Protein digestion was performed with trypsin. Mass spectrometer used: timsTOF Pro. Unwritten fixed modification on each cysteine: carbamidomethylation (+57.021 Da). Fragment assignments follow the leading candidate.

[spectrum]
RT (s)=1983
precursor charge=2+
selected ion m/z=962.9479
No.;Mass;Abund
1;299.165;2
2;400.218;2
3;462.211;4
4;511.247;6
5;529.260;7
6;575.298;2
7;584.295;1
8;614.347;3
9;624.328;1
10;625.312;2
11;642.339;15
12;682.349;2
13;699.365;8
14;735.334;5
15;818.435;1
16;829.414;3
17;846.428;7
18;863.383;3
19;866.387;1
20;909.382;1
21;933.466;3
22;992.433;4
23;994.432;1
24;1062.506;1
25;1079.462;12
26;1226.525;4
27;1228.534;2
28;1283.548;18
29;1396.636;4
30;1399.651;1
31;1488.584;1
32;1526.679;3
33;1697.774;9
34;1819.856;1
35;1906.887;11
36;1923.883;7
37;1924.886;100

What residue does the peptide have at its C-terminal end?
The residue is lysine (K).

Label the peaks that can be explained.
462.211 = y4; 575.298 = y5 +I; 735.334 = y6 +C; 863.383 = y7 +Q; 992.433 = y8 +E; 1079.462 = y9 +S; 1226.525 = y10 +F; 1283.548 = y11 +G; 1396.636 = y12 +L; 1697.774 = y15 +ATE; 400.218 = b4; 529.260 = b5 +E; 642.339 = b6 +L; 699.365 = b7 +G; 846.428 = b8 +F; 933.466 = b9 +S; 1062.506 = b10 +E; 511.247 = b5-H2O; 624.328 = b6-H2O; 625.312 = b6-NH3; 682.349 = b7-NH3; 829.414 = b8-NH3; 614.347 = a6; 818.435 = a8; 1924.886 = precursor

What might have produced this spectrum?
#1 NIATELGFSEQCIEDAK 99%